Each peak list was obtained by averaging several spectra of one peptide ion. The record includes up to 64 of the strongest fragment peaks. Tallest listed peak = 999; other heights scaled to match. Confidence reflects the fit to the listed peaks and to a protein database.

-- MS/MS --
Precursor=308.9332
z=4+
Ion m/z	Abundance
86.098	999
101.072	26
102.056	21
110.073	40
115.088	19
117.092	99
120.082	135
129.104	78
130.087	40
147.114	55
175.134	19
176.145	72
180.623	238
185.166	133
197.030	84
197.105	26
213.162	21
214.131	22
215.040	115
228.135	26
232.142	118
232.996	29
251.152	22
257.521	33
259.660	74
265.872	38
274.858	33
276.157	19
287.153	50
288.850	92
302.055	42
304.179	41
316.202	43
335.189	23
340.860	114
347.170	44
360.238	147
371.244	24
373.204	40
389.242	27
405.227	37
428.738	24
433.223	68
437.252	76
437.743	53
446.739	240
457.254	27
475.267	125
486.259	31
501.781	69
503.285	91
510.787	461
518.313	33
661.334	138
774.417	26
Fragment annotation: 147.114: y1 +K, 180.623: y3++ +GR, 475.267: y4 +D, 510.787: y8++, 340.860: y8+++, 213.162: b2 +VI, 437.252: b7++, 129.104: y1-H2O, 130.087: y1-NH3, 457.254: y4-H2O, 501.781: y8-H2O++, 428.738: b7-NH3++, 185.166: a2, 214.131: GR internal, 304.179: FR internal, 433.223: FRE internal, 86.098: imm. L/I, 102.056: imm. E, 120.082: imm. F
Suggested sequence: VIFREIDGRK
Confidence in the match: 99%
Close rivals: none in contention
Modified residues: none
Formula: C55H93N17O15
Calculated monoisotopic mass: 1231.7037 Da
Bond coverage: 4 of 9
Order not shown by the fragments: V1-I2, F3-I6, G8-R9

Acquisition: Sample: Escherichia coli. Spectra were acquired by HCD fragmentation.